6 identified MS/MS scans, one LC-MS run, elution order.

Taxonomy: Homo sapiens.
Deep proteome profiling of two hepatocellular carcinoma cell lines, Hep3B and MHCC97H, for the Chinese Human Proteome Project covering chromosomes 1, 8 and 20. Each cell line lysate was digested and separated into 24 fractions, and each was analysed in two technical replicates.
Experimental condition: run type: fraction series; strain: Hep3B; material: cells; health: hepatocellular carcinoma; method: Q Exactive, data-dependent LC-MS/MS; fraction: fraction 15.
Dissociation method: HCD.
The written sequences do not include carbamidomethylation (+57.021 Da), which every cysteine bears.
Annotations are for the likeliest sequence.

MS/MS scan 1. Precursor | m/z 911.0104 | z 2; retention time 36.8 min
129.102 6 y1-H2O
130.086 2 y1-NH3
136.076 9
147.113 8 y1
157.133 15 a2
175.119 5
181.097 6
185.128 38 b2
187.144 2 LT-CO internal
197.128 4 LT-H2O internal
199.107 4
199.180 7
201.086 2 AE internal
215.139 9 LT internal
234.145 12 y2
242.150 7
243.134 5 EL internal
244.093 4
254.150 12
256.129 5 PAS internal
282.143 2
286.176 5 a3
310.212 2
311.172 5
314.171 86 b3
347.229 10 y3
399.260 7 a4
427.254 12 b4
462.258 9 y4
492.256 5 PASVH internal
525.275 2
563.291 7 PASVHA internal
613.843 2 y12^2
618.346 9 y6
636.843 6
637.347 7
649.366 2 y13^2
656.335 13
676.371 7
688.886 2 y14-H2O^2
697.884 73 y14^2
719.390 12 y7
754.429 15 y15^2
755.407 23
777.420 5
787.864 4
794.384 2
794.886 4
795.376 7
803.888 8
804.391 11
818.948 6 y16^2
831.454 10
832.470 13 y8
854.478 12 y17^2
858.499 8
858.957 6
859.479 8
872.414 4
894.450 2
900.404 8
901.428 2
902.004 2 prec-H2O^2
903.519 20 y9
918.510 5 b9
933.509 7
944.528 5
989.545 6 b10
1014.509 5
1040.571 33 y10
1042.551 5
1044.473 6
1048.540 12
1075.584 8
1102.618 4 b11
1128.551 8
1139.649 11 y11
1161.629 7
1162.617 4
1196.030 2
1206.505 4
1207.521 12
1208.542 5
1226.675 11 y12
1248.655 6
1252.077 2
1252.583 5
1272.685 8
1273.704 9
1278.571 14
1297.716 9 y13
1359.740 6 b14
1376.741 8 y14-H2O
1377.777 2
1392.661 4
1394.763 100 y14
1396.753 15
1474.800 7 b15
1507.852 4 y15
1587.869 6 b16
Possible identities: {"LAELPASVHALTGVDLSK": "99%"}

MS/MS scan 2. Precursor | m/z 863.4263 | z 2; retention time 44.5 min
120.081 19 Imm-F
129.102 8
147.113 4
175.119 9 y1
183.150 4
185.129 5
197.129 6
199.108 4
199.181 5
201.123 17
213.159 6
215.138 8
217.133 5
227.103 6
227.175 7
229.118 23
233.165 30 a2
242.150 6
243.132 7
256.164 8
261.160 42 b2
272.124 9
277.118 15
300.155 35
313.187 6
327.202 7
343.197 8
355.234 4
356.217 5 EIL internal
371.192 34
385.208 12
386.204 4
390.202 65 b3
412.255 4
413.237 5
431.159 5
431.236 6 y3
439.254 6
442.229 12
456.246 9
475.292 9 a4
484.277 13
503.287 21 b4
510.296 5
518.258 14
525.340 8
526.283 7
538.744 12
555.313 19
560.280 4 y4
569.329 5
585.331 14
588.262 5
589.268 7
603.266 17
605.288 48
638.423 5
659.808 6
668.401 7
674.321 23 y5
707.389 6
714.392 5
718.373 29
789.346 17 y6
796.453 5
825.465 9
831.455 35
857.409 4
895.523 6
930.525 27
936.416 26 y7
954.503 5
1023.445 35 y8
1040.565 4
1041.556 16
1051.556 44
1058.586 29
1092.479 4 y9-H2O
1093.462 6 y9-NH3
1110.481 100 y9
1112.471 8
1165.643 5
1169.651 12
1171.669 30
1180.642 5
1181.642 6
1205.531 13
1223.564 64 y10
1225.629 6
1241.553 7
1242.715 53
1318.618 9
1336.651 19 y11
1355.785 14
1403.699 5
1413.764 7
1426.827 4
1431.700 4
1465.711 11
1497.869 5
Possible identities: {"LFEILSSFDNEQQR": "99%"}

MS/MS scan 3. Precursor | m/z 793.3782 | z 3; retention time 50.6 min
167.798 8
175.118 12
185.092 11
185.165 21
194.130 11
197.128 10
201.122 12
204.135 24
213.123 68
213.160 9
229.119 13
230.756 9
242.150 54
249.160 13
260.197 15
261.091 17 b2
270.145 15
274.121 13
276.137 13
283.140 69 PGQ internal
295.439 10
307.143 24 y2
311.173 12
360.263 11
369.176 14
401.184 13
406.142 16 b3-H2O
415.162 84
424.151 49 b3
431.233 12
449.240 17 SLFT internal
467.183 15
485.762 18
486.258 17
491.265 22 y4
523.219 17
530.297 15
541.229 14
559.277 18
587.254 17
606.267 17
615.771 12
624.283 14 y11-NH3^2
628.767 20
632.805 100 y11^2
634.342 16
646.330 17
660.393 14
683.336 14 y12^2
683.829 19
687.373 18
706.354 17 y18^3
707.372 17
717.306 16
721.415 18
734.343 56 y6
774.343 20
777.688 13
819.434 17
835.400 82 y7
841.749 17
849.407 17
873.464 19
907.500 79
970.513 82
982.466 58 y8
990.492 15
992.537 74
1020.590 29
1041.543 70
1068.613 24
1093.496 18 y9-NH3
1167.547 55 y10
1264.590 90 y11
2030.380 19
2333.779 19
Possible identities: {"EMYLQSLFTPGQFTNEALCK at M+1": "90%"}

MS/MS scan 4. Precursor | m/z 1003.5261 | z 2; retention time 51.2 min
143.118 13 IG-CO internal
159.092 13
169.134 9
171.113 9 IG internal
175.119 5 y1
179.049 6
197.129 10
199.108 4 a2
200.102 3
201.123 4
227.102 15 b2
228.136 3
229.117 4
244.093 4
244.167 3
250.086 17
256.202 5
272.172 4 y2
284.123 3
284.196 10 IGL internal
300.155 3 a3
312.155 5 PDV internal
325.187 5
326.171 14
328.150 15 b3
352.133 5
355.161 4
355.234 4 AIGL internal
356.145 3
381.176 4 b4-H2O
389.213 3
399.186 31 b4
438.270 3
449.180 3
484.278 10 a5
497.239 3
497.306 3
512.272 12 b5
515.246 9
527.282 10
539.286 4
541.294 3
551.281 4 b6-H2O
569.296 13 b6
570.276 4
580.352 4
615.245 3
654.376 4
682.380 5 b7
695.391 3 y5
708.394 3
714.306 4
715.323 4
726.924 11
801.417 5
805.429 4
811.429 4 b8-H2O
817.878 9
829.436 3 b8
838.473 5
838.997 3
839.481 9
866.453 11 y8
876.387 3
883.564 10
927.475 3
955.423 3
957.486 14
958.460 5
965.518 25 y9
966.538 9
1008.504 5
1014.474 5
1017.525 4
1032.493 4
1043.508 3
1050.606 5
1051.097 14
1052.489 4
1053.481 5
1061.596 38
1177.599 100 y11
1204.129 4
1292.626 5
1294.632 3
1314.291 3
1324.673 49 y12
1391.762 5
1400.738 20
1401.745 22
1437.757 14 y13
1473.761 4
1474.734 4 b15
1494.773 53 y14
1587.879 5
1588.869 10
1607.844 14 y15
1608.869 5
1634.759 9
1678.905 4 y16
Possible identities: {"PETAIGLFPDVGGGYFLPR": "99%"}

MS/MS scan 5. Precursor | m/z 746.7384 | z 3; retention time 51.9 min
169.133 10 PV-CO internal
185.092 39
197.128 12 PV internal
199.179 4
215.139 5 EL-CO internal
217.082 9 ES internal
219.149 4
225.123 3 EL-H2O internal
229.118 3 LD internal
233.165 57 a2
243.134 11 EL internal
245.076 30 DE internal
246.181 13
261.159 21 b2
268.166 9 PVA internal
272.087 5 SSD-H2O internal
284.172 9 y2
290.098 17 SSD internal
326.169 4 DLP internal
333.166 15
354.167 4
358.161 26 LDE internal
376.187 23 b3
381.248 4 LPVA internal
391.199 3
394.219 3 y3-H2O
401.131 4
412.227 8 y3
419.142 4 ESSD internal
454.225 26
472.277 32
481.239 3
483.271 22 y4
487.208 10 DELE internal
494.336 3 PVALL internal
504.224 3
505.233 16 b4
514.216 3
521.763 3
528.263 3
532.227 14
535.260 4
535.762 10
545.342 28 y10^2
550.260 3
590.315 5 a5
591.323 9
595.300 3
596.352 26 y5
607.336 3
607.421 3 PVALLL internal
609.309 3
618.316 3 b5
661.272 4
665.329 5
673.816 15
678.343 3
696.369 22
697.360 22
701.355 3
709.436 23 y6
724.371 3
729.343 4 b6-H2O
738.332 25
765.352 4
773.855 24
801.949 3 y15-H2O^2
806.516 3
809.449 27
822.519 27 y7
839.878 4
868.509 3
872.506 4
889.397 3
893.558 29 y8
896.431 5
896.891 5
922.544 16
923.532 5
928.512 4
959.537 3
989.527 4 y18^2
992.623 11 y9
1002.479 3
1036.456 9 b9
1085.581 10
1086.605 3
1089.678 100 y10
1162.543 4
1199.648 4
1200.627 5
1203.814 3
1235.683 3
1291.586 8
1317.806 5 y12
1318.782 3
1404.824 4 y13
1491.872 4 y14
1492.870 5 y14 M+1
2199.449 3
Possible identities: {"FLDELESSDLPVALLLAQHK": "99%"}

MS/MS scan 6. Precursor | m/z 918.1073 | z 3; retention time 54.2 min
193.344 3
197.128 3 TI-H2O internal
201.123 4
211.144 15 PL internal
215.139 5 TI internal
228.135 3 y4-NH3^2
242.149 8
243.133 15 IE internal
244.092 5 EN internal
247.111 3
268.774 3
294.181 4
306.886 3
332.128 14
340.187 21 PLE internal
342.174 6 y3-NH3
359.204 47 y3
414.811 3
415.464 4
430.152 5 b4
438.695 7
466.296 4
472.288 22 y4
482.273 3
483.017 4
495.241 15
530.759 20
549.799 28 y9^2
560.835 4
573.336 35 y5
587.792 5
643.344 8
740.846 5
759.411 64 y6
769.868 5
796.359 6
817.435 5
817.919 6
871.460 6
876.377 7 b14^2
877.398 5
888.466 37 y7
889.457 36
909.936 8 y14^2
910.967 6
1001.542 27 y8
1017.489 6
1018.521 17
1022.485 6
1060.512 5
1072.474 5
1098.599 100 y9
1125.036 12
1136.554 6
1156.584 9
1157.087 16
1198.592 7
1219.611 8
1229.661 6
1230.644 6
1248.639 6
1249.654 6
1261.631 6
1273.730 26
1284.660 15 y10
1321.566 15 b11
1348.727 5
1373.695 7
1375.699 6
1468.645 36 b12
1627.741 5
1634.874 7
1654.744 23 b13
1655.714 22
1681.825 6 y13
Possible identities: {"GEENIEVYHSYFWPLEWTIPSR": "99%"}